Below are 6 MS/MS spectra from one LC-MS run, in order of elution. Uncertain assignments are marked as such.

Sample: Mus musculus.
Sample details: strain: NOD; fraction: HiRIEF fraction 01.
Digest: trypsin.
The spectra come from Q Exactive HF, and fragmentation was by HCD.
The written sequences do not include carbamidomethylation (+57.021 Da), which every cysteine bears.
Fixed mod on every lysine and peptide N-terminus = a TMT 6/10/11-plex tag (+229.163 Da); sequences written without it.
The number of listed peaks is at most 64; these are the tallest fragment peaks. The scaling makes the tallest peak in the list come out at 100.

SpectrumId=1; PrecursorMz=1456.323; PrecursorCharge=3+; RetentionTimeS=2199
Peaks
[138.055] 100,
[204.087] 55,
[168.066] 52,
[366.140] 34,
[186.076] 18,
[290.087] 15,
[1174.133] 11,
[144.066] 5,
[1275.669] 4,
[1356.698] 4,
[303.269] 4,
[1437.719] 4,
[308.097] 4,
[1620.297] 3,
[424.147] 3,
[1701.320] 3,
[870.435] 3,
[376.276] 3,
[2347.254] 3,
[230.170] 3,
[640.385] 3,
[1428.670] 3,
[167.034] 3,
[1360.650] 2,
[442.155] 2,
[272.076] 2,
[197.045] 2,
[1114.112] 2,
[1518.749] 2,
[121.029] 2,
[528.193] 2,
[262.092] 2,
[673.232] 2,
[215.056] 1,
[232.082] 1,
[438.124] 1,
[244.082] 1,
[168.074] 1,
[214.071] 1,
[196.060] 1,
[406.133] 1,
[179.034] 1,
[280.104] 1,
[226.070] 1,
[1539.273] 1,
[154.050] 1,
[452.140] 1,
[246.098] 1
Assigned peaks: none made
Match: no confident match
Neutral mass: 4365.947 Da

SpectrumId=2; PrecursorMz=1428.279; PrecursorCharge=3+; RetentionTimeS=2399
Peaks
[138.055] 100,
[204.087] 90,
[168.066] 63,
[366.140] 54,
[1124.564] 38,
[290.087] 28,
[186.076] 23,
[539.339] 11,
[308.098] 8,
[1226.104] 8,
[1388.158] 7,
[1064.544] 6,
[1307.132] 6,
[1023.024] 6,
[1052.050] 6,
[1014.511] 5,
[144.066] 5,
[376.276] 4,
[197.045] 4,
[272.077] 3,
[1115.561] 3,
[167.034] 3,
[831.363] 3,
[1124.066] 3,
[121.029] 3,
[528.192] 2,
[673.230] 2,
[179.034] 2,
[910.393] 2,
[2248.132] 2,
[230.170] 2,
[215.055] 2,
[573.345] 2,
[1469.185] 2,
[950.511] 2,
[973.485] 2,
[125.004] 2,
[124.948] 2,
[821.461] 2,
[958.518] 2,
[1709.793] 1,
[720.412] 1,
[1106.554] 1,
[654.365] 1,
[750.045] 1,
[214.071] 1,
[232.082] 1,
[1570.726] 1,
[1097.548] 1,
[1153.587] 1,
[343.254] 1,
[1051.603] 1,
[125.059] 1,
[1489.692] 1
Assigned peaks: y(1) +K = 376.276, y(2) +Y = 539.339, y(3) +D = 654.365, y(6) +STM = 973.485, b(1) +L = 343.254, b(3) +TE = 573.345, b(4) +F = 720.412, b(5) +T = 821.461, b(6) +H = 958.518, b(11)-NH3 = 1489.692, ox HexNAc fragment = 138.055, ox HexNAc fragment = 144.066, ox HexNAc-2H2O = 168.066, ox HexNAc-H2O = 186.076, ox HexNAc = 204.087, ox NeuGc-H2O = 290.087, ox NeuGc = 308.098, ox HexHexNAc = 366.140, ox Hex2HexNAc = 528.192, Y1+++ = 750.045, Y0++ = 1023.024, Y1++ = 1124.564, Y2++ = 1226.104, Y3++ = 1307.132, Y4++ = 1388.158, Y5++ = 1469.185, Y1 = 2248.132, whole tag = 230.170
Match: LTEFTHN(HexNAc4Hex5NeuGc2)STMDYK at M+1
Confidence in the match: fairly high
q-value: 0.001 | Neutral mass: 4281.815 Da (M+1 peak)

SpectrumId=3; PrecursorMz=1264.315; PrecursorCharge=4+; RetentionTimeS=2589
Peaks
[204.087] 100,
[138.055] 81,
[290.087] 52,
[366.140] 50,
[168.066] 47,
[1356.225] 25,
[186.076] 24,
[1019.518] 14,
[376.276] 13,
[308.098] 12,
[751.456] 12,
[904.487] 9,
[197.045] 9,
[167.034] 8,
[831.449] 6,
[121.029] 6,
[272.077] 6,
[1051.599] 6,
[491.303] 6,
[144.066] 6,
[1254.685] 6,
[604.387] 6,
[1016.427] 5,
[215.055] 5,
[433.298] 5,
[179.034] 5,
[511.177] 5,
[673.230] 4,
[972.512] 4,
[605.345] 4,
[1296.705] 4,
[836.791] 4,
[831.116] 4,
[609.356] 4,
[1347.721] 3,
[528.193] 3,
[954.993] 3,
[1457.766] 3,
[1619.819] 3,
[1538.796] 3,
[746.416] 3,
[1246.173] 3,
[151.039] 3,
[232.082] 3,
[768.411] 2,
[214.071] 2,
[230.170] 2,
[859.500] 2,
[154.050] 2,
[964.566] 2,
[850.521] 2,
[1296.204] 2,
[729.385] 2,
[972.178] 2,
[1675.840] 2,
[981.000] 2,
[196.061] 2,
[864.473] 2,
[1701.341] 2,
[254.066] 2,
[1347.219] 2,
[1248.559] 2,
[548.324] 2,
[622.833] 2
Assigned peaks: y(1) +K = 376.276, y(2) +D = 491.303, y(3) +L = 604.387, y(4) +F = 751.456, y(5) +V = 850.521, y(6) +N = 964.566, y(7) +S = 1051.599, b(3) +ELH = 609.356, b(4) +H = 746.416, b(5) +L = 859.500, b(8)++ +QEQ = 622.833, b(10) +NV = 1457.766, b(10)++ = 729.385, ox HexNAc fragment = 138.055, ox HexNAc fragment = 144.066, ox HexNAc-2H2O = 168.066, ox HexNAc-H2O = 186.076, ox HexNAc = 204.087, ox NeuGc-H2O = 290.087, ox NeuGc = 308.098, ox HexHexNAc = 366.140, ox Hex2HexNAc = 528.193, Y0+++ = 836.791, Y1+++ = 904.487, Y2+++ = 972.178, Y0++ = 1254.685, Y1++ = 1356.225, Y3++ = 1538.796, Y4++ = 1619.819, whole tag = 230.170, Y2+++ iso1 = 972.512
Match: ELHHLQEQN(HexNAc4Hex5NeuGc3)VSNVFLDK at M+2
Confidence in the match: fairly high
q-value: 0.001 | Neutral mass: 5053.231 Da (M+2 peak)

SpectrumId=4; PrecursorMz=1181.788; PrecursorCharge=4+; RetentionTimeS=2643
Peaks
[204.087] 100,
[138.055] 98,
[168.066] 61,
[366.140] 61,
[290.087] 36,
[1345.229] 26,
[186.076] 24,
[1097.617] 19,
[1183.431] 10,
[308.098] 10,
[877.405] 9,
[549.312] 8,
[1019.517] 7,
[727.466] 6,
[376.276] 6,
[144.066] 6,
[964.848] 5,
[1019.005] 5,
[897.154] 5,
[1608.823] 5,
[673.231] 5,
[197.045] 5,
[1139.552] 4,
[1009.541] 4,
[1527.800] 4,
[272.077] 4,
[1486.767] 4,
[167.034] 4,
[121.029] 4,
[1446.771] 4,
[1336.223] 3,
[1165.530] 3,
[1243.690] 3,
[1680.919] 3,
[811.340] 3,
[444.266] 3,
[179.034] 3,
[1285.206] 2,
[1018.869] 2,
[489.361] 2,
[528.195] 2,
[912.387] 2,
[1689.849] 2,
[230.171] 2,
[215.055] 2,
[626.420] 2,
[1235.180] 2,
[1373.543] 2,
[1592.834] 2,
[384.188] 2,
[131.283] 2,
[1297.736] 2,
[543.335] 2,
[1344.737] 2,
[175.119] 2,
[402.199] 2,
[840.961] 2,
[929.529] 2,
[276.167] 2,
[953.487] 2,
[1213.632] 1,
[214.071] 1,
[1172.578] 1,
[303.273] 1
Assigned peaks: none made
Match: no confident match
Neutral mass: 4723.123 Da

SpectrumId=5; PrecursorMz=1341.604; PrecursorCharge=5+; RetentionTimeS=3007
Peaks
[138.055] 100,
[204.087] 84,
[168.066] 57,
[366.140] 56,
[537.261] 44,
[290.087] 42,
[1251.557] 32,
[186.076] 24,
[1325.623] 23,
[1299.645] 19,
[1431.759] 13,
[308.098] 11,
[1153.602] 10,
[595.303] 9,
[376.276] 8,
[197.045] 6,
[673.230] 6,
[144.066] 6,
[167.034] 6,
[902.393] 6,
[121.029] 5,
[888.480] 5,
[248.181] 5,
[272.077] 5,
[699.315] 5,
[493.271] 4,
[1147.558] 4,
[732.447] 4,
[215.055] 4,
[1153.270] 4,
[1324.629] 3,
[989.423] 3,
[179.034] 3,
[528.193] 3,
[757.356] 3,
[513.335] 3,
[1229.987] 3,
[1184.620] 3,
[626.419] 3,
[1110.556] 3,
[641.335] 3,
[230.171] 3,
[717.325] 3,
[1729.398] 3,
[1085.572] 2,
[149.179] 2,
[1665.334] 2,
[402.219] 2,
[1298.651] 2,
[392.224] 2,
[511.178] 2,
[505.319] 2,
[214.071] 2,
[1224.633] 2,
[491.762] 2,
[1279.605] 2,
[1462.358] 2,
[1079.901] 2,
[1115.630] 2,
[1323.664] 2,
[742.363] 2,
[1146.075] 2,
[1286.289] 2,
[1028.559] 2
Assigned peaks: y(1) +K = 376.276, y(2) +H = 513.335, y(3) +I = 626.419, y(7) = 1028.559, b(2) +GD = 402.219, b(7)++ = 491.762, b(9) +LE = 1224.633, b(10)++ +G = 641.335, ox HexNAc fragment = 138.055, ox HexNAc fragment = 144.066, ox HexNAc-2H2O = 168.066, ox HexNAc-H2O = 186.076, ox HexNAc = 204.087, ox HexHexNAc = 366.140, ox Hex2HexNAc = 528.193, Y0+++ = 1085.572, Y1+++ = 1153.270, Y1++ = 1729.398, whole tag = 230.171, Y1+++ iso1 = 1153.602
Match: GDTHTQILEGLQFNLTQTSEADIHK with an N-glycan of about 3447 Da, composition not settled, taking the precursor as the M+2 isotope peak
Confidence in the match: fairly high
Neutral mass: 6702.984 Da

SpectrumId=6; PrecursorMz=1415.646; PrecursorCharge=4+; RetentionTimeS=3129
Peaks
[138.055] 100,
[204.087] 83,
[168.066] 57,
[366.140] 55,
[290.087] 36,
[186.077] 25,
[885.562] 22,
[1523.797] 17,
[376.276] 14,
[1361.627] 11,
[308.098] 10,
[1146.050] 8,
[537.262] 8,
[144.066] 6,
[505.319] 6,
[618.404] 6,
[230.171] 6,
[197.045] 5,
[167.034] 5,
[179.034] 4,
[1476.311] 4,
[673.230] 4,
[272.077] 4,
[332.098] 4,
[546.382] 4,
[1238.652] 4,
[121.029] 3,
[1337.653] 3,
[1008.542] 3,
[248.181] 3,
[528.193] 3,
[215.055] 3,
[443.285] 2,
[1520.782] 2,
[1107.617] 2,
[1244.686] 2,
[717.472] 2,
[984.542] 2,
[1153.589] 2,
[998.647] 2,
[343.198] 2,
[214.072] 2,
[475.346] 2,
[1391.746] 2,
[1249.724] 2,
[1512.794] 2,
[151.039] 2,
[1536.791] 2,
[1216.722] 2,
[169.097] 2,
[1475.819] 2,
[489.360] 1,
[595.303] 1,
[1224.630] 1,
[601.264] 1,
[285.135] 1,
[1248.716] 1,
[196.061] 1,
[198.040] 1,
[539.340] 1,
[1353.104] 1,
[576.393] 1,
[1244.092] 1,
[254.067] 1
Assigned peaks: none made
Match: not identified
Neutral mass: 5658.555 Da